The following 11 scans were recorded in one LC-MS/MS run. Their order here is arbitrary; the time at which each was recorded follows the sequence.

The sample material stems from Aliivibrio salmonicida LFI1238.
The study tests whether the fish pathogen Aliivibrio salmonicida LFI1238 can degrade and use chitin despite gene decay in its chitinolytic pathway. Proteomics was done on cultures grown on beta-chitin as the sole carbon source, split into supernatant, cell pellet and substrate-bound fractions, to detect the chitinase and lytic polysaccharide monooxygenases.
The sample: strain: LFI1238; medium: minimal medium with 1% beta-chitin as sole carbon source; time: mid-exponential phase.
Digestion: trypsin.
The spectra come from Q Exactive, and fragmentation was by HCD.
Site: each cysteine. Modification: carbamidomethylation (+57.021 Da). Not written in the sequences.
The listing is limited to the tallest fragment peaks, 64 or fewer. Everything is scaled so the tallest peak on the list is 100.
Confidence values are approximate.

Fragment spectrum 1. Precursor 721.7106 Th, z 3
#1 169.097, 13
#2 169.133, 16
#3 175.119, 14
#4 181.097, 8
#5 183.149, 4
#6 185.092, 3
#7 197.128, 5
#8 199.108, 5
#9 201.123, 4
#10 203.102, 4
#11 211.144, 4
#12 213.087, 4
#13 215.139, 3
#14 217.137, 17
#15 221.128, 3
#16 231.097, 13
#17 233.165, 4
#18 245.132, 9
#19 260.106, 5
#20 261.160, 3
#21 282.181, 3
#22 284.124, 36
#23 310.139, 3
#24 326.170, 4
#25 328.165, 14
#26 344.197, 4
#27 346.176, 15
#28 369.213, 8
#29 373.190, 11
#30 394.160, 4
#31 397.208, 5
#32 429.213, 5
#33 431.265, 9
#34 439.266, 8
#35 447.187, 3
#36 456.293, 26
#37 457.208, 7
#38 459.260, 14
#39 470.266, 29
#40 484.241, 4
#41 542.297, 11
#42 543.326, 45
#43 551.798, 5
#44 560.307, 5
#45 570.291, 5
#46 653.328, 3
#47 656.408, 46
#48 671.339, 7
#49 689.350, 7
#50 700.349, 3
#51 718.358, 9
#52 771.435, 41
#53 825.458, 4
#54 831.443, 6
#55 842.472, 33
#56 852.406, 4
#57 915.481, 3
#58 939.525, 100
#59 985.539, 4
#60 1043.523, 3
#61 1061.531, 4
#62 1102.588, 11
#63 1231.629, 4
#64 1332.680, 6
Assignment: LMQPTFITEYPADISPLAR
Assignment confidence: confident, 99%
Other candidates: none close
Assignments:
169.097	int. PA
175.119	y1+
181.097	int. PT-H2O
183.149	int. PL-CO
185.092	int. SP
197.128	int. IT-H2O
199.108	int. PT
201.123	int. IS
203.102	int. TE-CO
211.144	int. PL
213.087	int. TE-H2O
215.139	int. IT
217.137	a2+
231.097	int. TE
233.165	int. FI-CO
245.132	b2+
260.106	int. MQ
261.160	int. FI
282.181	int. PLA
284.124	int. PAD
328.165	int. PTF-H2O
346.176	int. PTF
369.213	int. SPLA
373.190	b3+
394.160	int. TEY
397.208	int. PADI
439.266	y4-NH3+
447.187	int. YPAD
456.293	y4+
459.260	int. PTFI
470.266	y9++
484.241	int. PADIS
543.326	y5+
551.798	y10++
560.307	int. PTFIT
656.408	y6+
689.350	int. PTFITE
700.349	b6-H2O+
718.358	b6+
771.435	y7+
831.443	b7+
842.472	y8+
939.525	y9+
1043.523	b9-H2O+
1061.531	b9+
1102.588	y10+
1231.629	y11+
1332.680	y12+
RT: 54.2 min

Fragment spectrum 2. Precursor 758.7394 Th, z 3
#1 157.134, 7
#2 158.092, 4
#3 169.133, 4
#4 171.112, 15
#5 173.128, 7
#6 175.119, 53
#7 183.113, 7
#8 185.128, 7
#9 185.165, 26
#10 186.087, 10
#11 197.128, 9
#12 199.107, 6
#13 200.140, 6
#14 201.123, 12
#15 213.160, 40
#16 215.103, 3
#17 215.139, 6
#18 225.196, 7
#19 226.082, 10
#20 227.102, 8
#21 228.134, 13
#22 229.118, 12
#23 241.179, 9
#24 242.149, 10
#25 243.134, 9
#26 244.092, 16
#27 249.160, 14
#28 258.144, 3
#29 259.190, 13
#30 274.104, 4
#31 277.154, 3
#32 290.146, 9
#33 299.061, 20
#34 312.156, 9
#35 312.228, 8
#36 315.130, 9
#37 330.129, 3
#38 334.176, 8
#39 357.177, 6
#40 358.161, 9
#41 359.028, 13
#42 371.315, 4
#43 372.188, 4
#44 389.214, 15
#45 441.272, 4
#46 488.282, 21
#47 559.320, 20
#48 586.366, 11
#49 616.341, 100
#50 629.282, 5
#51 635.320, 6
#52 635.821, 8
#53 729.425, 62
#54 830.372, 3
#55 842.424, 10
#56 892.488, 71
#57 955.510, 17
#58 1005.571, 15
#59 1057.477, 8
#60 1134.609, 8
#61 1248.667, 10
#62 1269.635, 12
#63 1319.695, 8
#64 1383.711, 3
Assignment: VLVEEASNIANELYLGAVVDR
Assignment confidence: confident, 99%
Other candidates: none close
Assignments:
157.134	int. IA-CO
158.092	y1-NH3+
171.112	int. LG
175.119	y1+
185.128	int. IA
185.165	a2+
186.087	int. AN
200.140	int. NI-CO
201.123	int. VE-CO
213.160	b2+
215.103	int. VD
215.139	int. EL-CO
226.082	int. NE-H2O
228.134	int. NI
229.118	int. VE
242.149	int. LGA
243.134	int. EL
244.092	int. NE
249.160	int. LY-CO
277.154	int. LY
290.146	y2+
312.228	b3+
315.130	int. ANE
330.129	int. EEA
334.176	int. YLG
357.177	int. NEL
358.161	int. VEE
372.188	y3-NH3+
389.214	y3+
441.272	b4+
488.282	y4+
559.320	y5+
616.341	y6+
729.425	y7+
842.424	b8+
892.488	y8+
955.510	b9+
1005.571	y9+
1134.609	y10+
1248.667	y11+
1269.635	b12+
1319.695	y12+
RT: 63.7 min

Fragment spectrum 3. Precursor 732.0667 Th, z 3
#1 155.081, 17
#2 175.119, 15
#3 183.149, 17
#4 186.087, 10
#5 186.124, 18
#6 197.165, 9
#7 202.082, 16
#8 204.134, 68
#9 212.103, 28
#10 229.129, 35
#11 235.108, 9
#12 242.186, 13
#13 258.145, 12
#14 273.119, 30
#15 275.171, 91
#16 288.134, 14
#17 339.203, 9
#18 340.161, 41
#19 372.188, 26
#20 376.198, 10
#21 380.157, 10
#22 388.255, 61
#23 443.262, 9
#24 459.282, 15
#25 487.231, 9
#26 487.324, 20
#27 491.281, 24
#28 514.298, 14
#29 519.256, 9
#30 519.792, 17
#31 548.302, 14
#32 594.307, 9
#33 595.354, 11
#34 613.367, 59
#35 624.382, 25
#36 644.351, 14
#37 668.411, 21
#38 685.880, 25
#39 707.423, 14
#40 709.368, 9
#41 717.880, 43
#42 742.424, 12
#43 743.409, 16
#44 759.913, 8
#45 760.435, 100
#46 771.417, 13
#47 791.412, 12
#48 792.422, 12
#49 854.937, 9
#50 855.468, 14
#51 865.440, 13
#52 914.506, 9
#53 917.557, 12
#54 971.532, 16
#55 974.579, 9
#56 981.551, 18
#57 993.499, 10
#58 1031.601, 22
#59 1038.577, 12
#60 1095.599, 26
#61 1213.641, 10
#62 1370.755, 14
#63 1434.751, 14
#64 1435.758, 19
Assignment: KLNSAVFPGGQGGPLM[+15.9949]HVIAGK
Assignment confidence: confident, 99%
Other candidates: none close
Assignments:
155.081	int. PG
186.087	int. GQ
186.124	y2-H2O+
202.082	int. NS
204.134	y2+
212.103	int. PGG
242.186	b2+
258.145	y3-NH3+
273.119	int. NSA
275.171	y3+
339.203	b3-NH3+
340.161	int. PGGQ
372.188	int. NSAV
388.255	y4+
443.262	b4+
459.282	y9-CH4SO++
487.324	y5+
491.281	y9++
514.298	b5+
519.792	y10++
548.302	y11++
594.307	int. PLM[+15.9949]HV
595.354	b6-H2O+
613.367	b6+
624.382	y6+
685.880	y15-CH4SO++
707.423	y7-CH4SO+
709.368	y15-NH3++
717.880	y15++
742.424	b7-H2O+
743.409	b7-NH3+
760.435	b7+
771.417	y7+
791.412	y16++
914.506	b9+
917.557	y9-CH4SO+
971.532	b10+
974.579	y10-CH4SO+
981.551	y9+
1031.601	y11-CH4SO+
1038.577	y10+
1095.599	y11+
1213.641	b13+
1370.755	y15-CH4SO+
1434.751	y15+
1435.758	y15+ 13C
RT: 28.8 min

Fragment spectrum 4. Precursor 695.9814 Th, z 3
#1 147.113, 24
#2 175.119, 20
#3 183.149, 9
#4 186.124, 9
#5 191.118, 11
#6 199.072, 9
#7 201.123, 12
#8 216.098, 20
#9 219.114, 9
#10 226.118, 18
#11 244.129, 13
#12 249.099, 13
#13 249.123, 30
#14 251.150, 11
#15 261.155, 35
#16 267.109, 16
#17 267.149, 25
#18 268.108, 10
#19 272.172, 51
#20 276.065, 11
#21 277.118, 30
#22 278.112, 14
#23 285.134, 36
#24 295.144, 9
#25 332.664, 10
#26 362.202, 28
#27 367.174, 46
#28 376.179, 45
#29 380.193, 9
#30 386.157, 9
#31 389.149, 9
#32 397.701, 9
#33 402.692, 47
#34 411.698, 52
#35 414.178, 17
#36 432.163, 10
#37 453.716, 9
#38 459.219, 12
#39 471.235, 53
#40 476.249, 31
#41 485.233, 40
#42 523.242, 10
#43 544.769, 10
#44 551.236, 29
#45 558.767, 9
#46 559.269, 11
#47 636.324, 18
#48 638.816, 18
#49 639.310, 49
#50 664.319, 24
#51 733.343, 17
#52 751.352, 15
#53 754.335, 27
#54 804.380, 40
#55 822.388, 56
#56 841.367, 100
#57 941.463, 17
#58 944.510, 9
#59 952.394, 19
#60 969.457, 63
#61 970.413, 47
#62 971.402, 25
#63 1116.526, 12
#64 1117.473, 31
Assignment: FHEHLSAFFESDYNTNK
Assignment confidence: confident, 99%
Other candidates: none close
Assignments:
147.113	y1+
191.118	int. AF-CO
201.123	int. LS
216.098	int. NT
219.114	int. AF
244.129	y2-NH3+
249.099	int. HE-H2O
249.123	int. FE-CO
251.150	int. HL
261.155	y2+
267.109	int. HE
267.149	int. FF-CO
277.118	int. FE
278.112	int. YN
285.134	b2+
295.144	int. FF
332.664	b5++
362.202	y3+
367.174	b6-H2O++
376.179	b6++
380.193	int. EHL
402.692	b7-H2O++
411.698	b7++
414.178	b3+
459.219	y4-NH3+
476.249	y4+
485.233	b8++
523.242	a4+
551.236	b4+
558.767	b9++
559.269	b9++ 13C
636.324	a5+
639.310	y5+
664.319	b5+
733.343	b6-H2O+
751.352	b6+
754.335	y6+
804.380	b7-H2O+
822.388	b7+
841.367	y7+
941.463	a8+
952.394	y8-H2O+
969.457	b8+
970.413	y8+
1116.526	b9+
1117.473	y9+
RT: 28.1 min

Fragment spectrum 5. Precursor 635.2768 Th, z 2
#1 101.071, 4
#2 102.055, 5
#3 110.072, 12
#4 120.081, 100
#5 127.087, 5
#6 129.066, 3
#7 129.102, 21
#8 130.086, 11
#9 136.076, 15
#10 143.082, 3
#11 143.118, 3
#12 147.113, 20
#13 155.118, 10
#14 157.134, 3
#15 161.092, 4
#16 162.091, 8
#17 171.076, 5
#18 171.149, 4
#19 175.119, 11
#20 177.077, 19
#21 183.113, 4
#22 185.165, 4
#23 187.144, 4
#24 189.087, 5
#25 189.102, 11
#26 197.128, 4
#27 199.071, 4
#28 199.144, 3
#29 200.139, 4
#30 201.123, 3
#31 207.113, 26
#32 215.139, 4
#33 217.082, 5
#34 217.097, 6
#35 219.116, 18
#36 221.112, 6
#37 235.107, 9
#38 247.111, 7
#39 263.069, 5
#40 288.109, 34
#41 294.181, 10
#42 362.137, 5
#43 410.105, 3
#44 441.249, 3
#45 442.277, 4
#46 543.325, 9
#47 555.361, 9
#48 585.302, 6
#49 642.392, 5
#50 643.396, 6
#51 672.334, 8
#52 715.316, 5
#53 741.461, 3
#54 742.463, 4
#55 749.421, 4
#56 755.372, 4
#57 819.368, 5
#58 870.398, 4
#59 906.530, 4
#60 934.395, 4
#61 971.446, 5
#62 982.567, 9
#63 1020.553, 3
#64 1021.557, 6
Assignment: FSTDM[+15.9949]SGSFFK
Assignment confidence: confident, 99%
Other candidates: none close
Assignments:
120.081	immonium F
129.102	y1-H2O+
130.086	y1-NH3+
147.113	y1+
207.113	a2+
217.097	b2-H2O+
235.107	b2+
294.181	y2+
441.249	y3+
585.302	y5+
672.334	y6+
755.372	y7-CH4SO+
819.368	y7+
870.398	y8-CH4SO+
934.395	y8+
971.446	y9-CH4SO+
RT: 30.7 min

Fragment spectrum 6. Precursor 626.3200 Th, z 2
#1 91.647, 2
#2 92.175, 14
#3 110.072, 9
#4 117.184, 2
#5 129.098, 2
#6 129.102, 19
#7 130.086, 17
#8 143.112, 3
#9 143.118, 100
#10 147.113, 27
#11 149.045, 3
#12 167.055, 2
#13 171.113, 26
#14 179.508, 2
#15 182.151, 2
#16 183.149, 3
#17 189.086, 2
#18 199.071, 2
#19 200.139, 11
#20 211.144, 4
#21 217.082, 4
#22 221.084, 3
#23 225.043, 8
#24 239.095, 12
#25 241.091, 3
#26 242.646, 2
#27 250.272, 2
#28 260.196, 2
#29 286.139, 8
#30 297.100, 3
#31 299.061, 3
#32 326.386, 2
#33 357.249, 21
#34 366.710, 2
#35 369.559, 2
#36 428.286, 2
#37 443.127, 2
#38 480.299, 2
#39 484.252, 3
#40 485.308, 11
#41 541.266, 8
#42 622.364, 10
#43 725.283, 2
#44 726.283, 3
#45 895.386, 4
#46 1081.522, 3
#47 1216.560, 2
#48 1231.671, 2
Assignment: GIDTDQHGAPLK
Assignment confidence: confident, 99%
Other candidates: none close
Assignments:
110.072	immonium H
129.102	y1-H2O+
130.086	y1-NH3+
143.118	a2+
147.113	y1+
171.113	b2+
183.149	int. PL-CO
189.086	int. DT-CO
199.071	int. DT-H2O
211.144	int. PL
217.082	int. DT
260.196	y2+
286.139	b3+
357.249	y3+
428.286	y4+
485.308	y5+
541.266	y10++
622.364	y6+
895.386	b9+
1081.522	y10+
RT: 13.4 min

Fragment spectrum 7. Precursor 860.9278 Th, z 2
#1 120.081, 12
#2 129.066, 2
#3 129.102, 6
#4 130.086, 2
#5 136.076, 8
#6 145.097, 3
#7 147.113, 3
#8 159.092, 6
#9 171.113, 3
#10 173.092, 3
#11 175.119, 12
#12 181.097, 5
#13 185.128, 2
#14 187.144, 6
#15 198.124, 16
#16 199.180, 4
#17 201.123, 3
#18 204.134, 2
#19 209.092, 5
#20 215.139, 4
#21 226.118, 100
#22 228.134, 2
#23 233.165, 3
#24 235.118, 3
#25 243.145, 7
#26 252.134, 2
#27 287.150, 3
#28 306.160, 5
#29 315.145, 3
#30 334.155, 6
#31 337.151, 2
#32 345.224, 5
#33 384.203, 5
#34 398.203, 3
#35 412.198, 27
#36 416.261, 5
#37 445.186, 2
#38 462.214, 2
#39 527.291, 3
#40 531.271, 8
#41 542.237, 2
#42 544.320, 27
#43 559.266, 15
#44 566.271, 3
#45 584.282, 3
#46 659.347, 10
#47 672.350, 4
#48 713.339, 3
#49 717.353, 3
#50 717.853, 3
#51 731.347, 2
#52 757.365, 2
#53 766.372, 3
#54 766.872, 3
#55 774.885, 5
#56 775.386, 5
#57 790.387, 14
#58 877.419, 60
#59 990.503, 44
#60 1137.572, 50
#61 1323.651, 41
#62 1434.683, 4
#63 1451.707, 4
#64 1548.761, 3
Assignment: ATPQWFISMDQAGLR
Assignment confidence: confident, 99%
Other candidates: none close
Assignments:
120.081	immonium F
129.066	int. AG
145.097	a2+
159.092	immonium W
171.113	int. GL
173.092	b2+
175.119	y1+
198.124	int. PQ-CO
201.123	int. IS
226.118	int. PQ
252.134	b3-H2O+
287.150	int. QW-CO
306.160	int. WF-CO
315.145	int. QW
334.155	int. WF
345.224	y3+
398.203	b4+
412.198	int. PQW
416.261	y4+
462.214	int. QWF
527.291	y5-NH3+
544.320	y5+
559.266	int. PQWF
566.271	b5-H2O+
584.282	b5+
659.347	y6+
672.350	int. PQWFI
713.339	b6-H2O+
717.353	y12-H2O++
717.853	y12-H2O++ 13C
731.347	b6+
766.372	y13-NH3++
766.872	y13-NH3++ 13C
774.885	y13++
775.386	y13++ 13C
790.387	y7+
877.419	y8+
990.503	y9+
1137.572	y10+
1323.651	y11+
1434.683	y12-NH3+
1451.707	y12+
1548.761	y13+
RT: 48.5 min

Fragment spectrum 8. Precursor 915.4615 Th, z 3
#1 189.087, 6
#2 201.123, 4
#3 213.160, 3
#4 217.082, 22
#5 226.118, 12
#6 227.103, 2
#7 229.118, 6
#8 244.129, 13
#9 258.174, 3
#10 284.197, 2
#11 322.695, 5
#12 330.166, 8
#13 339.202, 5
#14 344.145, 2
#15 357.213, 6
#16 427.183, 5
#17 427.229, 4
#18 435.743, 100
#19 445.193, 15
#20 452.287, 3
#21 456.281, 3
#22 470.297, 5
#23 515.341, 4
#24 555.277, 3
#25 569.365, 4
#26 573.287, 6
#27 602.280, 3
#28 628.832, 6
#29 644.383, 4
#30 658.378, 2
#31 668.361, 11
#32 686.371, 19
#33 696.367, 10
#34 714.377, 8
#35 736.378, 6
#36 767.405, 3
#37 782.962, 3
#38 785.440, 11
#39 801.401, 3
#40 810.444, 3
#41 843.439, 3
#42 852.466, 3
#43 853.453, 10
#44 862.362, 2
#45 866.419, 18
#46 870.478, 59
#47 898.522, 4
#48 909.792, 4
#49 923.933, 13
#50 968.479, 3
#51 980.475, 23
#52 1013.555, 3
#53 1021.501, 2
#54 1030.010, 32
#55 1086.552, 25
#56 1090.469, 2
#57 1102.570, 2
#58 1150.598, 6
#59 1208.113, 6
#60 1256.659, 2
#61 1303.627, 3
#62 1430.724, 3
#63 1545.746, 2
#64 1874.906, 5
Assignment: TDLDKLVIDMETNGTLDPEEAIRR
Assignment confidence: confident, 99%
Other candidates: none close
Assignments:
189.087	a2+
201.123	int. DL-CO
213.160	int. LV
217.082	b2+
227.103	int. PE
229.118	int. DL
244.129	int. DK
258.174	y4++
322.695	y5++
330.166	b3+
344.145	int. DLD
357.213	int. LDK
427.183	b4-H2O+
427.229	y7-NH3++
435.743	y7++
445.193	b4+
456.281	int. DKLV
470.297	int. LDKL
515.341	y4+
555.277	b5-H2O+
573.287	b5+
628.832	y11++
644.383	y5+
658.378	a6+
668.361	b6-H2O+
686.371	b6+
696.367	int. PEEAIR
736.378	y13++
785.440	b7+
843.439	y22+++
852.466	y7-H2O+
853.453	y7-NH3+
866.419	y15++
870.478	y7+
898.522	b8+
909.792	parent-NH3+++
923.933	y16++
968.479	y8-NH3+
980.475	y17++
1013.555	b9+
1021.501	y18-NH3++
1030.010	y18++
1086.552	y19++
1150.598	y20++
1208.113	y21++
1256.659	y11+
1545.746	b14+
1874.906	b17+
RT: 49.3 min

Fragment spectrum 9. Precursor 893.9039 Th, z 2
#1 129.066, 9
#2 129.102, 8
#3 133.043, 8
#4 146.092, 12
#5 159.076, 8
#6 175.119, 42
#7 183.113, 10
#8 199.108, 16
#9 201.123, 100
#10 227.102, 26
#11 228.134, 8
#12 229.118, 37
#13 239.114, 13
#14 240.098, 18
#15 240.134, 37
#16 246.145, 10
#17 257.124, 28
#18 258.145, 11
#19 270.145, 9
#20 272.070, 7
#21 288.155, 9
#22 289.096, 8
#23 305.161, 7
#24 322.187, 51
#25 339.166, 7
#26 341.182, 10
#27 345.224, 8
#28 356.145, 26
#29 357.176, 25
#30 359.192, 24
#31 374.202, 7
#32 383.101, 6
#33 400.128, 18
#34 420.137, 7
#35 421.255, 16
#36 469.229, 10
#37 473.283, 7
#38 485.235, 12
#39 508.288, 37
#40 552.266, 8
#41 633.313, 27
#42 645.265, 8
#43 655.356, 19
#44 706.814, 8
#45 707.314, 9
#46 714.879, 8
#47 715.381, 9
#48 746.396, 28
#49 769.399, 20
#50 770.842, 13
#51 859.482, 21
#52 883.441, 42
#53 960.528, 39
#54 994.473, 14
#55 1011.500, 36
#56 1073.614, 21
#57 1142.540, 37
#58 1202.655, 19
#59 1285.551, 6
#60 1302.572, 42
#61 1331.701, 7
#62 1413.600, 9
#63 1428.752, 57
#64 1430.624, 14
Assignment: DLQQCMQNNFSVFR
Assignment confidence: confident, 99%
Other candidates: none close
Assignments:
133.043	immonium C(cam)
175.119	y1+
201.123	a2+
229.118	b2+
257.124	int. QQ
289.096	int. QC
305.161	y2-NH3+
322.187	y2+
339.166	b3-H2O+
357.176	b3+
420.137	int. QCM
421.255	y3+
485.235	b4+
508.288	y4+
645.265	b5+
655.356	y5+
706.814	y11-H2O++
707.314	y11-H2O++ 13C
769.399	y6+
770.842	y12-H2O++
883.441	y7+
994.473	y8-NH3+
1011.500	y8+
1142.540	y9+
1285.551	y10-NH3+
1302.572	y10+
1413.600	y11-NH3+
1430.624	y11+
Apparently also in the isolation window: ASVTPEELTLLCQGIR/2 at m/z 893.97, with b2+ 159.076, b3+ 258.145, y3+ 345.224, b4+ 359.192, y4+ 473.283, y5+ 633.313, y6+ 746.396, y7+ 859.482, y8+ 960.528, y9+ 1073.614, y10+ 1202.655, y11+ 1331.701, y12+ 1428.752
RT: 46.1 min

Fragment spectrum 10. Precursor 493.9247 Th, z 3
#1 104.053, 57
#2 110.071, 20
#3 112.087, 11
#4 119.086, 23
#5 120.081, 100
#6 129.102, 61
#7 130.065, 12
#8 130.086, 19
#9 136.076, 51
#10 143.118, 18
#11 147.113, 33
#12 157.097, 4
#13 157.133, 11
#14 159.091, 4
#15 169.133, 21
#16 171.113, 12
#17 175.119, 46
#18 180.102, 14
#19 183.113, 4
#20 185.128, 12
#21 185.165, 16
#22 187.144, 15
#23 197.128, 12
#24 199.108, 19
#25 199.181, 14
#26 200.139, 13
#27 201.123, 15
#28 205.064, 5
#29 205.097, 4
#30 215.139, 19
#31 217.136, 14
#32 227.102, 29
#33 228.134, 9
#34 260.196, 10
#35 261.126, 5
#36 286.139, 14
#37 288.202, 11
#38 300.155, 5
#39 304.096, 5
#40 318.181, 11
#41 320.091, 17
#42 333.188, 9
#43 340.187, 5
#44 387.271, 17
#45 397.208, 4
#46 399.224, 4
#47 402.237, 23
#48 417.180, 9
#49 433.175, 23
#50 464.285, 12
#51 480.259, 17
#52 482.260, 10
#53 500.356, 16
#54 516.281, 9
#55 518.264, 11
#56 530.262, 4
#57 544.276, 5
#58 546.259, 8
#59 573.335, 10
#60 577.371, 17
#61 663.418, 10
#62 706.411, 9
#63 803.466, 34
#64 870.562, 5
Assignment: IM[+15.9949]GDLMPELGFLK
Assignment confidence: confident, 98%
Other candidates: none close
Assignments:
104.053	immonium M
120.081	immonium F
129.102	y1-H2O+
130.086	y1-NH3+
147.113	y1+
197.128	b2-CH4SO+
260.196	y2+
261.126	b2+
286.139	int. GDL
300.155	int. ELG
318.181	int. LGF
320.091	int. M[+15.9949]GD
340.187	int. PEL
397.208	int. PELG
402.237	y7++
417.180	int. GDLM
433.175	b4+
464.285	y4+
482.260	b5-CH4SO+
518.264	a5+
544.276	int. PELGF
546.259	b5+
577.371	y5+
706.411	y6+
803.466	y7+
RT: 55.2 min

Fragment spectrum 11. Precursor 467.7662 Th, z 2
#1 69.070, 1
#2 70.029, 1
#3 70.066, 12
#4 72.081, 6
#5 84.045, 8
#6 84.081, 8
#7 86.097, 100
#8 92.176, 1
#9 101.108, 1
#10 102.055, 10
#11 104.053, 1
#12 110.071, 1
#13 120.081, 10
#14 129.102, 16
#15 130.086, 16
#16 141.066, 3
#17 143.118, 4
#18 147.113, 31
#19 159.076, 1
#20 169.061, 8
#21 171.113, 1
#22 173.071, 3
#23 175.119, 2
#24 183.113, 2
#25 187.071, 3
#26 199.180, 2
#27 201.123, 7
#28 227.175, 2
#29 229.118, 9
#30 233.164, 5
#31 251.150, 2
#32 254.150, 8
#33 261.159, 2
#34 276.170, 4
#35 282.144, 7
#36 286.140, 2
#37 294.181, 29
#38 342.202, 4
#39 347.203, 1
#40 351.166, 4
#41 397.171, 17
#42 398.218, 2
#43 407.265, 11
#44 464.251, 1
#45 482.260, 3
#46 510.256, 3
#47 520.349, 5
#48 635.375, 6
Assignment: EGLDIIFK
Assignment confidence: confident, 99%
Other candidates: none close
Assignments:
84.045	immonium E-H2O
84.081	immonium K-NH3
86.097	immonium L/I
101.108	immonium K
102.055	a1+
120.081	immonium F
129.102	y1-H2O+
130.086	y1-NH3+
143.118	int. GL-CO
147.113	y1+
159.076	a2+
169.061	b2-H2O+
171.113	int. GL
187.071	b2+
199.180	int. II-CO
201.123	int. LD-CO
227.175	int. II
229.118	int. LD
233.164	int. IF-CO
261.159	int. IF
276.170	y2-H2O+
282.144	b3-H2O+
286.140	int. GLD
294.181	y2+
342.202	int. LDI
397.171	b4-H2O+
407.265	y3+
510.256	b5-H2O+
520.349	y4+
635.375	y5+
RT: 42.7 min